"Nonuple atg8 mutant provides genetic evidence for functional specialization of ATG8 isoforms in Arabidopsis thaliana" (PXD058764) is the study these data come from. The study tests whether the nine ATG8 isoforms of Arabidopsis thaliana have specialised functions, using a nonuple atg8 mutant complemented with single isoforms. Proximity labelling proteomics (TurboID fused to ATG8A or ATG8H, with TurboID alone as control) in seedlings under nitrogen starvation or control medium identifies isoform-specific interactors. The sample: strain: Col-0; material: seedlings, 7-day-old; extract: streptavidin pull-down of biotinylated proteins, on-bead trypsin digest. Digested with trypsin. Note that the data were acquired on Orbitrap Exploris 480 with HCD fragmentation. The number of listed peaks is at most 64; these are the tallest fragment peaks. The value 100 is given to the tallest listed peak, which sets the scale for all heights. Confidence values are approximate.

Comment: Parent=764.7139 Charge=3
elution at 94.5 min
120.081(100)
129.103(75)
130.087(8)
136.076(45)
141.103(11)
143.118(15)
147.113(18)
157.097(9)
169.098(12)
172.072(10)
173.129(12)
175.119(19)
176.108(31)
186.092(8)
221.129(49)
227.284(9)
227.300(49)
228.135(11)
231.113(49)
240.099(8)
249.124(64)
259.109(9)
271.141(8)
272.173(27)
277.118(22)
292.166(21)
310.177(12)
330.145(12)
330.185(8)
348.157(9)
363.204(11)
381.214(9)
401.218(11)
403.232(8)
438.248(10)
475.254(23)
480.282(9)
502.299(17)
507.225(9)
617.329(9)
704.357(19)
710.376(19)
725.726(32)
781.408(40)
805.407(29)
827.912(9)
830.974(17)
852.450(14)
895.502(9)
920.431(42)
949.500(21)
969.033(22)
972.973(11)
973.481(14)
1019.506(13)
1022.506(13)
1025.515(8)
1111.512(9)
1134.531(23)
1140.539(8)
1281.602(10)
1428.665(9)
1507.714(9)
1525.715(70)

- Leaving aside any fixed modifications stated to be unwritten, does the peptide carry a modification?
  Modifications to report: none.

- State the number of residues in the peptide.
  20 amino acid residues.

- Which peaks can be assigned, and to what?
  120.081 → imm F
129.103 → VG-CO internal
136.076 → imm Y
157.097 → VG internal
175.119 → y1
221.129 → a2
228.135 → VGA internal
231.113 → b2-H2O
249.124 → b2
292.166 → YK internal
330.185 → b3-H2O
363.204 → AYK internal
403.232 → y3
502.299 → y4
507.225 → PFFD internal
617.329 → y5
704.357 → y6
805.407 → y7
920.431 → y8
972.973 → y17(2+)
973.481 → y17(2+) iso1
1019.506 → y9
1022.506 → y18(2+)
1134.531 → y10
1281.602 → y11
1428.665 → y12
1507.714 → y13-H2O
1525.715 → y13

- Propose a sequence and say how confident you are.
  FTVGAYKPFFDVDTSDVVER [confident, 99%]

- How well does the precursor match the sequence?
  The error is +3.9 ppm relative to the theoretical m/z of 764.7109.